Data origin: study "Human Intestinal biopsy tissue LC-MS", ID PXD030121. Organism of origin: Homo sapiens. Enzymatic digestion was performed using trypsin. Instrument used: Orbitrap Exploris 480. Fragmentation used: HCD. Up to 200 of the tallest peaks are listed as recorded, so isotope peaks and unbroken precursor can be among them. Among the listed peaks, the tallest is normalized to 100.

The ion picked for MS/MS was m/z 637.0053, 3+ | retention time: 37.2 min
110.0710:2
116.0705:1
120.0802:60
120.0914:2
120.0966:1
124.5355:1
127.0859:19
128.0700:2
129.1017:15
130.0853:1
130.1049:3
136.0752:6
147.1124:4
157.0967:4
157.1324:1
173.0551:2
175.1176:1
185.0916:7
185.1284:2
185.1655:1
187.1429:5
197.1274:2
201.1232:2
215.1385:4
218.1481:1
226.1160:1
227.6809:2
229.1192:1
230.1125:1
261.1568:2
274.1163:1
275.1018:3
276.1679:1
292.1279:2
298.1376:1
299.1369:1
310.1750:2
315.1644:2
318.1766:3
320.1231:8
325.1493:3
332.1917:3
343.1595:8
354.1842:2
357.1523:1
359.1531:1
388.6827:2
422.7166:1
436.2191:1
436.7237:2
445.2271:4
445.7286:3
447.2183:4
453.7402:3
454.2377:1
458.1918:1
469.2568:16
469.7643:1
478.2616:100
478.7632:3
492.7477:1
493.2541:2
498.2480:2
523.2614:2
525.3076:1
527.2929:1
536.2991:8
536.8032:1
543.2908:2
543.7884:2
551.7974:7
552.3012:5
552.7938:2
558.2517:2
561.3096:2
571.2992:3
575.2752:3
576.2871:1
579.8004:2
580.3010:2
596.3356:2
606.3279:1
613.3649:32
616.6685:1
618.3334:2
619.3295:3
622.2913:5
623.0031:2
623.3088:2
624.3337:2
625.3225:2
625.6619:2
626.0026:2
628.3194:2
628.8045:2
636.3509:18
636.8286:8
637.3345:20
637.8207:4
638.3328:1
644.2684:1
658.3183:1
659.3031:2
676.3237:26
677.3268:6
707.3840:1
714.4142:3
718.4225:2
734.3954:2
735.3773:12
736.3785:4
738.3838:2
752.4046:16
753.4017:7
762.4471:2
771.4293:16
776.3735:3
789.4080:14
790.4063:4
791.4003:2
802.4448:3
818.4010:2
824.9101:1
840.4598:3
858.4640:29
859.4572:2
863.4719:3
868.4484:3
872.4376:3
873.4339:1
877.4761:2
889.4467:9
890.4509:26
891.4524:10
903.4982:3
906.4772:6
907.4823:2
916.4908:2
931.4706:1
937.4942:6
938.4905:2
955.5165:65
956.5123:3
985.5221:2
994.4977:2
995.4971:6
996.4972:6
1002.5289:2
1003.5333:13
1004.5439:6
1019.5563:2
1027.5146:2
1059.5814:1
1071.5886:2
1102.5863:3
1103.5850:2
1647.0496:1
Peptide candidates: unassigned
Observed mass: 1907.994 Da